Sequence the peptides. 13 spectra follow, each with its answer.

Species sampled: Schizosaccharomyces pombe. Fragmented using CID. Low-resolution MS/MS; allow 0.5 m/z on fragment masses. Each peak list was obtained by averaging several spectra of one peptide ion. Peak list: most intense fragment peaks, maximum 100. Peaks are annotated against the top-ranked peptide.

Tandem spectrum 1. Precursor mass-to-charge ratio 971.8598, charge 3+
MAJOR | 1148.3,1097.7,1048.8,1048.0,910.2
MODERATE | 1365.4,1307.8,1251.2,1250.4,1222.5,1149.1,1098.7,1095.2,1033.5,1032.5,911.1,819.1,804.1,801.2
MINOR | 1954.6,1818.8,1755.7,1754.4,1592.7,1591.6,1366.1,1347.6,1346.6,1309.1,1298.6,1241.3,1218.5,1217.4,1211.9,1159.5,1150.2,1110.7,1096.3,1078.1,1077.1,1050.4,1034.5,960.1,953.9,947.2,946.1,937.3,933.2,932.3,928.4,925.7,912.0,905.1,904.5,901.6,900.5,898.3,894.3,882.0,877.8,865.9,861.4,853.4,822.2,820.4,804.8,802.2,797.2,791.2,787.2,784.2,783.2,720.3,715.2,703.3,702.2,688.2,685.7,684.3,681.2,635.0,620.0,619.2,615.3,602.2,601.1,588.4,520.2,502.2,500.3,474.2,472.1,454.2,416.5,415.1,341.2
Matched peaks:
y3 +PPK 341.2
y8 822.2
y10 +PL 1032.5
y12 +GK 1217.4
y13 +E 1346.6
y16^2 +DFL 861.4
y17^2 +P 910.2
y19^2 +YL 1048.0
y20^2 +V 1097.7
y21^2 +T 1148.3
y23^2 +GF 1250.4
y24^2 +D 1307.8
y25^2 +D 1365.4
b6 619.2
b7 +T 720.3
b8 +V 819.1
y24-18^2 1298.6
b7-18 702.2
b8-18 801.2
b23-17^2 1222.5
b7-18 iso1 703.3
b8-18 iso1 802.2
y10 iso1 1033.5
y12 iso1 1218.5
Interpretation: LADDGFTVYLPDFLEGKPLPVTALPPK
Estimated confidence: confident
PTMs: none | Formula: C139H213N29O39 | Bonds covered: 13 of 26 | Protein's organism: Schizosaccharomyces pombe

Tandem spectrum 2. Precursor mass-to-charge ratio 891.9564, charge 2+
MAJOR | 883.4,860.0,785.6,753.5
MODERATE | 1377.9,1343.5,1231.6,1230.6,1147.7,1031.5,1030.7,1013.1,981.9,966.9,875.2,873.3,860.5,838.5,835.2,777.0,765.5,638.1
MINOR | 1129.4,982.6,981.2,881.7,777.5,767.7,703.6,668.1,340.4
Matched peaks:
y6 765.5
y8 +QH 1030.7
y10 +TV 1230.6
y13^2 +PEI 785.6
y14^2 +V 835.2
b7 753.5
b8 +Q 881.7
y8 iso1 1031.5
y10 iso1 1231.6
Interpretation: NVPEITVQHQTEM(+15.99)LK
Estimated confidence: confident
PTMs: oxidation on M13 | Formula: C76H127N21O26S | Bonds covered: 6 of 14 | Protein's organism: Schizosaccharomyces pombe

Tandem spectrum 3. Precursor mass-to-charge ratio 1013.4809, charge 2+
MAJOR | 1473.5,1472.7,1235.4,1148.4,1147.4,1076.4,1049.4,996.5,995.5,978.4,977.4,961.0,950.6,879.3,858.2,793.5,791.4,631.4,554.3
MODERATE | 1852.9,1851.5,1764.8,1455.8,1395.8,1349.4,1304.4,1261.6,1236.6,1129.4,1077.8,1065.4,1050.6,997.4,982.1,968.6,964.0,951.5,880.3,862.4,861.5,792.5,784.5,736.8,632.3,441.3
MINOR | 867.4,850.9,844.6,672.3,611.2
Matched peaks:
y6 631.4
y7 +C(+57.02) 791.4
y9 +DA 977.4
y10 +V 1076.4
y11 +A 1147.4
y14 +PDI 1472.7
y14^2 736.8
y15^2 +L 793.5
y16^2 +E 858.2
b4 441.3
b5 +L 554.3
b8 +PDI 879.3
b9 +A 950.6
b10 +V 1049.4
b12 +DA 1235.4
b13 +C(+57.02) 1395.8
b17 1764.8
y8-18 844.6
y11-18 1129.4
y14-17 1455.8
y15-18^2 784.5
b8-18 861.5
y8 or b8-17 862.4
y6 iso1 632.3
y7 iso1 792.5
b8 iso1 880.3
b9 iso1 951.5
y9 iso1 978.4
b10 iso1 1050.6
y11 iso1 1148.4
b12 iso1 1236.6
y14 iso1 1473.5
Interpretation: Q(-17.03)SIELPDIAVDAC(+57.02)PSNASR
Estimated confidence: confident
PTMs: cyclisation to pyroglutamate on Q1 and carbamidomethylation on C13 | Formula: C84H136N24O32S | Bonds covered: 9 of 18 | Protein's organism: Schizosaccharomyces pombe

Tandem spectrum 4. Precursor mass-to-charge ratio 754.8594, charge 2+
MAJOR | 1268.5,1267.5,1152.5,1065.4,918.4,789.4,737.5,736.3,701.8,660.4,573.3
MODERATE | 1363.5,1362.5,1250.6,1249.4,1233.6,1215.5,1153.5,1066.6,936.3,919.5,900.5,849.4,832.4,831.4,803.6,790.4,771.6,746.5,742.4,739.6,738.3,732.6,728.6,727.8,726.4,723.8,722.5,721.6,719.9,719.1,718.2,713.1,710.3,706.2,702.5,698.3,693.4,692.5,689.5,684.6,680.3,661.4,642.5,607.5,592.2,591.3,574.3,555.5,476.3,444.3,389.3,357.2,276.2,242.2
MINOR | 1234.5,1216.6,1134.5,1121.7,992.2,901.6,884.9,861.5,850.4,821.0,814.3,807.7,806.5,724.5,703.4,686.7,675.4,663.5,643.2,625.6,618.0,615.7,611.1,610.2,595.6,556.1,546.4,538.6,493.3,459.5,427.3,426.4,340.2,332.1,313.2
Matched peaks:
y2 +EK 276.2
y3 +L 389.3
y4 +S 476.3
y5 +P 573.3
y6 +S 660.4
y7 +E 789.4
y8 +E 918.4
y9 +F 1065.4
y10 +S 1152.5
y11 +D 1267.5
y12^2 +Q 698.3
b2 +LQ 242.2
b3 +D 357.2
b4 +S 444.3
b5 +F 591.3
b7 +EE 849.4
b8 +S 936.3
b11 +PSL 1233.6
b12 +E 1362.5
y6-17 643.2
y10-18 1134.5
y12-18^2 689.5
b3-17 340.2
b7-18 831.4
b11-18 1215.5
y6 iso1 661.4
y7 iso1 790.4
b7 iso1 850.4
y8 iso1 919.5
y9 iso1 1066.6
y10 iso1 1153.5
b11 iso1 1234.5
y11 iso1 1268.5
b12 iso1 1363.5
Interpretation: LQDSFEESPSLEK
Estimated confidence: confident
PTMs: none | Formula: C65H101N15O26 | Bonds covered: 12 of 12 | Protein's organism: Schizosaccharomyces pombe

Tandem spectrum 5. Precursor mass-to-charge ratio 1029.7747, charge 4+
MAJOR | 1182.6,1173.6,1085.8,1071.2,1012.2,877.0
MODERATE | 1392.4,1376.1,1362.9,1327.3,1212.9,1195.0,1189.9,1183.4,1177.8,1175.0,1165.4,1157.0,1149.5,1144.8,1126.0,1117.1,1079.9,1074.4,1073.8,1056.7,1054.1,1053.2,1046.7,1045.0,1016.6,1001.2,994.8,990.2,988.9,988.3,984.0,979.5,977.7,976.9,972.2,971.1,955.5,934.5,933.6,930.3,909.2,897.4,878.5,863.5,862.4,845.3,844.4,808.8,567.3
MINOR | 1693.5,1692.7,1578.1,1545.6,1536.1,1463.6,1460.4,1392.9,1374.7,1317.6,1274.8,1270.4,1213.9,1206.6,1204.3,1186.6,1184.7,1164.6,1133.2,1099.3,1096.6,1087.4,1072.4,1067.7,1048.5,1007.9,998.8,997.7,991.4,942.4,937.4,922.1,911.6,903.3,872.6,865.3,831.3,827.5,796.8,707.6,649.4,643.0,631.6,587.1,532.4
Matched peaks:
y5 567.3
y8 +PVD 878.5
y10 +PA 1046.7
y17^2 877.0
y18^2 +I 933.6
y21^2 +SST 1071.2
y24^2 +PSV 1212.9
y26^2 +ND 1327.3
y27^2 +A 1362.9
y33^3 1085.8
y35^3 +NV 1157.0
y36^3 +V 1189.9
b6 649.4
b8 +NV 862.4
b10 +SV 1048.5
b11 +T 1149.5
b12 +G 1206.6
b15 +SVA 1463.6
b17 +ND 1692.7
b20^2 +PSV 988.3
b24^2 1182.6
b8-18 844.4
b14-18 1374.7
b20-18^2 979.5
b23-18^2 1117.1
b24-18^2 1173.6
y19^2 or y30-18^3 984.0
b8 iso1 863.5
b17 iso1 1693.5
Interpretation: SDFSLVNVSVTGSVANDPSVSSTIPPAQELAPAPVDPSVHK
Estimated confidence: probable
PTMs: none | Formula: C180H287N47O63 | Bonds covered: 15 of 40 | Protein's organism: Schizosaccharomyces pombe

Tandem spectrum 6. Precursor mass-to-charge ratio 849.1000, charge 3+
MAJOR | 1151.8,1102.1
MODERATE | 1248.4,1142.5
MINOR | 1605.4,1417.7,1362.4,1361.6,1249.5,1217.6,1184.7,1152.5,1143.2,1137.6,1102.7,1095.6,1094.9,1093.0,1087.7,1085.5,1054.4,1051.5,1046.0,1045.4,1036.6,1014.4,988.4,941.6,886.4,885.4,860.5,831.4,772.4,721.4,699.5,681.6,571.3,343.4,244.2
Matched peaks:
y2 +PK 244.2
y3 +V 343.4
y6 +QDL 699.5
y14^2 831.4
b8 885.4
b10 +EA 1085.5
b11 +Y 1248.4
b12 +I 1361.6
b18^2 1045.4
b19^2 +L 1102.1
b20^2 +V 1151.8
b19-18^2 1093.0
b20-18^2 1142.5
b8 iso1 886.4
b11 iso1 1249.5
b12 iso1 1362.4
Interpretation: LSPAM(+15.99)QQIEAYIDELQQDLVPK
Estimated confidence: probable
PTMs: oxidation on M5 | Formula: C112H181N27O38S | Bonds covered: 8 of 21 | Protein's organism: Schizosaccharomyces pombe

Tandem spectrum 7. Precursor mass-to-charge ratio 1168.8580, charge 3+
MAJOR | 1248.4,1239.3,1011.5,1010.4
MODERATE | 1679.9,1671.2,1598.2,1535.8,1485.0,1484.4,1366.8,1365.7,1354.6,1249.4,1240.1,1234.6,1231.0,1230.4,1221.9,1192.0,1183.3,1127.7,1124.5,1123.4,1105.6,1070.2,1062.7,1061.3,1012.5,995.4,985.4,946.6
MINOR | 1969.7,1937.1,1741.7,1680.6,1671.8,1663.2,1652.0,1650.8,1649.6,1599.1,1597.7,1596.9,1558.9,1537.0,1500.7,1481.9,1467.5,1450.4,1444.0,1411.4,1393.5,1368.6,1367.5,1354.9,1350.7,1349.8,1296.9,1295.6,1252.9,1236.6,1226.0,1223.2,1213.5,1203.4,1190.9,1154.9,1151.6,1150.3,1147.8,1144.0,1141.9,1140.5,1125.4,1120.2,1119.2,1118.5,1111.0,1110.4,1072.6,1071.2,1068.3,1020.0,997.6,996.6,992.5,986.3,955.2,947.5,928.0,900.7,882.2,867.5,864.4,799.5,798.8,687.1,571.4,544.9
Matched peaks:
y8 1010.4
y9 +I 1123.4
y11 +NQ 1365.7
y13 +GL 1535.8
y14 +D 1650.8
y16^2 +EE 955.2
b9 995.4
b10 +D 1110.4
b12 +NA 1295.6
b13 +A 1366.8
b14 +T 1467.5
b15^2 +E 798.8
b17^2 +EE 928.0
b18 +D 1969.7
b18^2 985.4
b23^2 1248.4
b29^2 1598.2
b30^2 +Y 1679.9
y8-18 992.5
y10-17 1234.6
b23-18^2 1239.3
y18-18^2 or b20-18^2 1061.3
y8 iso1 1011.5
y9 iso1 1124.5
y13 iso1 1537.0
y14 iso1 1652.0
Interpretation: LDSIDNHAEDNAATEEEDGLNQIPDLM(+15.99)DLYK
Estimated confidence: confident
PTMs: oxidation on M27 | Formula: C146H226N38O60S | Bonds covered: 13 of 30 | Protein's organism: Schizosaccharomyces pombe

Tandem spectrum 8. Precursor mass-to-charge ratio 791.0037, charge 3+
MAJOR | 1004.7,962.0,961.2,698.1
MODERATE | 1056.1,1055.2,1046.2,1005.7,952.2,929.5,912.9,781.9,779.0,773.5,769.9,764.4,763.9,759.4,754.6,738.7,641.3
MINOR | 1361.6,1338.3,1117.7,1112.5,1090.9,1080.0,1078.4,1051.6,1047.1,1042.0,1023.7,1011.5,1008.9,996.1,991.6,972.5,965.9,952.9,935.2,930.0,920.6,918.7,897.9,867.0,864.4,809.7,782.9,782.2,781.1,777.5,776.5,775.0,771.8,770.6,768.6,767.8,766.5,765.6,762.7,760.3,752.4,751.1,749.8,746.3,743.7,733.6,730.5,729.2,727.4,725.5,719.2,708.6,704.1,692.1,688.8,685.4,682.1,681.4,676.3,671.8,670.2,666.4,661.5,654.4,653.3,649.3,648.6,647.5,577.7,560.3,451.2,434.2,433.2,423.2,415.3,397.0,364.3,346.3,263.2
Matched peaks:
y6 776.5
y15^2 912.9
y16^2 +P 961.2
y16^3 641.3
y17^2 +S 1004.7
y18^2 +T 1055.2
y19^2 +D 1112.5
b2 +M(+15.99)D 263.2
b4 +TS 451.2
y6-17 759.4
y8-18 972.5
y18-18^2 1046.2
b4-18 433.2
y18-18^3 or y18-17^3 698.1
b4-18 iso1 434.2
y6-17 iso1 760.3
Interpretation: M(+15.99)DTSPPSYDSHFTLETSM(+15.99)HR
Estimated confidence: probable
PTMs: oxidation on M1 and oxidation on M18 | Formula: C99H147N27O37S2 | Bonds covered: 6 of 19 | Protein's organism: Schizosaccharomyces pombe

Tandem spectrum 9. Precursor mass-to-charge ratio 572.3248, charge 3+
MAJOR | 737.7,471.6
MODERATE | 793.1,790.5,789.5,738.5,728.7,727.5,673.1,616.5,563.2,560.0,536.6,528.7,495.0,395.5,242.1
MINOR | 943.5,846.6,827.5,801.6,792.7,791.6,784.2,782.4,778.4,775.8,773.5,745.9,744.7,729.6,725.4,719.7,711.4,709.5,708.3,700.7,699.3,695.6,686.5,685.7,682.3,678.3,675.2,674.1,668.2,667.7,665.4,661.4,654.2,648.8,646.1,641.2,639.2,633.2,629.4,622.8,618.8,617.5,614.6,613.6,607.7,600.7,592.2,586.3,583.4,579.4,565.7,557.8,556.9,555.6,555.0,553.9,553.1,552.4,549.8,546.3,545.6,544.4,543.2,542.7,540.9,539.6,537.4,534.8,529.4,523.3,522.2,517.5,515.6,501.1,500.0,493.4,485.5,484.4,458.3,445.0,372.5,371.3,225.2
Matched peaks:
y5 579.4
y7 +PI 789.5
y8^2 +V 445.0
y11^2 +TNQ 616.5
y12^2 +L 673.1
y13^2 +E 737.7
y14^2 +Q 801.6
b2 +IQ 242.1
b3 +E 371.3
b4 +L 484.4
b7 +TNQ 827.5
y13-18^2 728.7
y14-18^3 528.7
b6-17 682.3
b10-18^2 560.0
y7 iso1 790.5
Interpretation: IQELTNQVPIGHIPR
Estimated confidence: confident
PTMs: none | Formula: C76H127N23O22 | Bonds covered: 7 of 14 | Protein's organism: Schizosaccharomyces pombe

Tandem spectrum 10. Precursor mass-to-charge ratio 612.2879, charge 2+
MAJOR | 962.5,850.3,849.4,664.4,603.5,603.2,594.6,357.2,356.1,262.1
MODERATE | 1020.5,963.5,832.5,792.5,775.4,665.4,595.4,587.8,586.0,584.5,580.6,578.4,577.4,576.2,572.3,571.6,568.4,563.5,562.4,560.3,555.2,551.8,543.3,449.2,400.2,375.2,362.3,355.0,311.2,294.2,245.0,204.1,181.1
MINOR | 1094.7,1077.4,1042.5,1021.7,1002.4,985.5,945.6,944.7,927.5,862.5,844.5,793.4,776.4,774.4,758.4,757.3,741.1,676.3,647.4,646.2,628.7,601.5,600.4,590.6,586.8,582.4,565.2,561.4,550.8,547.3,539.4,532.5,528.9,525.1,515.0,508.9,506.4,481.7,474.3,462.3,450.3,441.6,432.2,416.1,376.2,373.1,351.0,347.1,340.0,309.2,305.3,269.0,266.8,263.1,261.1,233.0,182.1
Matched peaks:
y2 +GK 204.1
y3 +T 305.3
y4 +G 362.3
y5 +S 449.2
y6 +Q 577.4
y7 +S 664.4
y8 +Q 792.5
y9 +G 849.4
y10 +I 962.5
y11^2 +M(+15.99) 555.2
b2 +NM(+15.99) 262.1
b3 +I 375.2
b5 +GQ 560.3
b7 +SQ 775.4
b8 +S 862.5
b10 +GT 1020.5
b11 +G 1077.4
y8-18 774.4
b2-17 245.0
b3-18 357.2
b5-17 543.3
b7-18 757.3
b7-17 758.4
b10-18 1002.4
precursor-18^2 603.5
b3 iso1 376.2
y5 iso1 450.3
b5 iso1 561.4
y6 iso1 578.4
y7 iso1 665.4
b7 iso1 776.4
y8 iso1 793.4
y9 iso1 850.3
y10 iso1 963.5
Interpretation: NM(+15.99)IGQSQSGTGK
Estimated confidence: confident
PTMs: oxidation on M2 | Formula: C47H82N16O20S | Bonds covered: 11 of 11 | Protein's organism: Schizosaccharomyces pombe

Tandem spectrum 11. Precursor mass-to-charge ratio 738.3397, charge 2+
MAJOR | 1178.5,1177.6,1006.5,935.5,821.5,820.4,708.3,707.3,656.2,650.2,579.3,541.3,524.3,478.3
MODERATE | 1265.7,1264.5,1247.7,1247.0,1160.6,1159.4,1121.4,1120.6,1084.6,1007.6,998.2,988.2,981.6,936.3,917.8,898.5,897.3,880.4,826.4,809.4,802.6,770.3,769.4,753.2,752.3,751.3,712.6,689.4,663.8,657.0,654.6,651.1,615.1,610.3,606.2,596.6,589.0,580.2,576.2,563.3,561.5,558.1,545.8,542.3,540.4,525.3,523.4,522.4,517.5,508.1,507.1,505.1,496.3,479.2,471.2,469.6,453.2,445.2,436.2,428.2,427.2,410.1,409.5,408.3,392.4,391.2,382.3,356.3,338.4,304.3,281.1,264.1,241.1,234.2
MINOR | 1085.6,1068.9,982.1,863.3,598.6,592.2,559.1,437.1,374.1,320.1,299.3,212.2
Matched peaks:
y2 +ER 304.3
y3 +S 391.2
y4 +S 478.3
y5 +T 579.3
y6 +A 650.2
y7 +G 707.3
y8 +I 820.4
y9 +D 935.5
y10 +A 1006.5
y11 +N 1120.6
y12 +G 1177.6
y13 +S 1264.5
b2 +NP 212.2
b3 +S 299.3
b4 +G 356.3
b6 +NA 541.3
b7 +D 656.2
b8 +I 769.4
b9 +G 826.4
b10 +A 897.3
y7-18 689.4
y12-17 1160.6
b3-18 281.1
b5-17 453.2
b6-17 524.3
b8-18 751.3
b8-17 752.3
b9-17 809.4
b10-17 880.4
y5 iso1 580.2
y6 iso1 651.1
y7 iso1 708.3
b8-17 iso1 753.2
b8 iso1 770.3
y8 iso1 821.5
y10 iso1 1007.6
y11 iso1 1121.4
y12 iso1 1178.5
y13 iso1 1265.7
Interpretation: NPSGNADIGATSSER
Estimated confidence: confident
PTMs: none | Formula: C57H94N20O26 | Bonds covered: 12 of 14

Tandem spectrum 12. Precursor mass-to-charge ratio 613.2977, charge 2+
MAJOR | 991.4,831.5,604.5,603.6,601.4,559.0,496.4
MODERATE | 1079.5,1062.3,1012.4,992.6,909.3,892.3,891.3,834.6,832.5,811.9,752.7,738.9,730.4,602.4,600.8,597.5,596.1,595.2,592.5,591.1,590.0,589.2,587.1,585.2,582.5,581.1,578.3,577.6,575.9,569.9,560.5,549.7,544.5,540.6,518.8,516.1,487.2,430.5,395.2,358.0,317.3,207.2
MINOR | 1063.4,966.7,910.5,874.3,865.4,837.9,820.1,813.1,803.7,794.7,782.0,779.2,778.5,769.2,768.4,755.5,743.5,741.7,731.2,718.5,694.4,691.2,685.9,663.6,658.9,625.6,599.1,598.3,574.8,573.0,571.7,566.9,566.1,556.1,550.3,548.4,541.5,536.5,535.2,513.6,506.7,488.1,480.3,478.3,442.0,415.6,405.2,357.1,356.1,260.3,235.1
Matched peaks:
y2 +IK 260.3
y3 +G 317.3
y6 +GNI 601.4
y7 +E 730.4
y8 +T 831.5
y9 +C(+57.02) 991.4
y9^2 496.4
b2 +SF 235.1
b3 +C(+57.02) 395.2
b8 909.3
b10 +GI 1079.5
b4-18 478.3
b8-17 892.3
a2 207.2
y6 iso1 602.4
y8 iso1 832.5
y9 iso1 992.6
Interpretation: SFC(+57.02)TEGNIGIK
Estimated confidence: confident
PTMs: carbamidomethylation on C3 | Formula: C52H84N14O18S | Bonds covered: 7 of 10 | Protein's organism: Schizosaccharomyces pombe

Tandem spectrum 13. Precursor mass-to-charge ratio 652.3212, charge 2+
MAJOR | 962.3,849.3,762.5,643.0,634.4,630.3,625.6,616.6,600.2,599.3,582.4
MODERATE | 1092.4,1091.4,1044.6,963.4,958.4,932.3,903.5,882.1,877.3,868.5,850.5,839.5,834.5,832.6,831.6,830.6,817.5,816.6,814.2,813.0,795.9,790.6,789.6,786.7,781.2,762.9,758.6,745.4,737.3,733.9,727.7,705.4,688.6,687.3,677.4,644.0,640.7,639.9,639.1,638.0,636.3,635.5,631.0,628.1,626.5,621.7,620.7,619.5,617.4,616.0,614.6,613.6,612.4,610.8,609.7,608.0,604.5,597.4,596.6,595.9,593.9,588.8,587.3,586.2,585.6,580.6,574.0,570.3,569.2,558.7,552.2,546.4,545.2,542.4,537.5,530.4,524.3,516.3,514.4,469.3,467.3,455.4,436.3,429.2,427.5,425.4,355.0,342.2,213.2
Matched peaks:
y3 +NM(+15.99)R 436.3
y4 +Y 599.3
y5 +Y 762.5
y6 +S 849.3
y6^2 425.4
y7 +I 962.3
y8 +E 1091.4
y8^2 546.4
y9^2 +V 595.9
b2 +LV 213.2
b3 +E 342.2
b4 +I 455.4
b5 +S 542.4
b6 +Y 705.4
b7 +Y 868.5
b5-18 524.3
b6-18 687.3
a5 514.4
a6 677.4
precursor-18^2 643.0
y4 iso1 600.2
y7 iso1 963.4
y8 iso1 1092.4
Interpretation: LVEISYYNM(+15.99)R
Estimated confidence: confident
PTMs: oxidation on M9 | Formula: C58H90N14O18S | Bonds covered: 7 of 9 | Protein's organism: Schizosaccharomyces pombe